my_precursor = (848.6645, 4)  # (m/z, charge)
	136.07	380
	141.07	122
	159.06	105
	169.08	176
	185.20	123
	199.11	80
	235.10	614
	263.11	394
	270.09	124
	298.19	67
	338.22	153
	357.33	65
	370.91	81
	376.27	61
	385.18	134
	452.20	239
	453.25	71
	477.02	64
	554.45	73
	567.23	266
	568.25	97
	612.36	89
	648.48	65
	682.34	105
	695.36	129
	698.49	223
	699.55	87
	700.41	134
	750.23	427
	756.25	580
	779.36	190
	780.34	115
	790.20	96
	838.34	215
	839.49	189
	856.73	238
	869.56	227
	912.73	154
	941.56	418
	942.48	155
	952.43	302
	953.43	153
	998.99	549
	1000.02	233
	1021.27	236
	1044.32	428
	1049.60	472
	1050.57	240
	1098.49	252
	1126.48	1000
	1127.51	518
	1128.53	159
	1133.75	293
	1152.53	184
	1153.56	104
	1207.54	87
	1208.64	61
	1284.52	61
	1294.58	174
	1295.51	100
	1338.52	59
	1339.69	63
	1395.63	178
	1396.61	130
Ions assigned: 136.07 Imm-Y; 159.06 Imm-W; 235.10 a2+; 263.11 b2+; 338.22 y2+; 376.27 b3+; 452.20 y3+; 453.25 y3+ 13C; 477.02 y7++; 567.23 y4+; 568.25 y4+ 13C; 612.36 b11++; 695.36 y5+; 698.49 b13++ or y11++; 756.25 y21+++ or b14++; 856.73 b17++; 869.56 y15++; 941.56 y17++; 952.43 y7+; 953.43 y7+ 13C; 998.99 y18++ or b20++; 1049.60 y19++; 1098.49 a10+; 1126.48 b10+; 1127.51 b10+ 13C; 1133.75 y21++; 1152.53 y9+; 1153.56 y9+ 13C; 1294.58 b12+; 1295.51 b12+ 13C; 1338.52 y10+; 1395.63 y11+ or b13+
Matches:
1. YVLTGRYDSAPATDGSGTALGWTVAWKN(+0.98)NYR (prob. 0.65)
2. YVLTGRYDSAPATDGSGTALGWTVAWKNN(+0.98)YR (prob. 0.35)
Positional isomers that this scan does not fully resolve.
Protein: Streptavidin (P22629) | Protein's organism: Streptomyces avidinii

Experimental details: Protease for the digest: trypsin. Instrument = Orbitrap Fusion; fragmentation = HCD. MS2 resolution: low (0.5 m/z tolerance).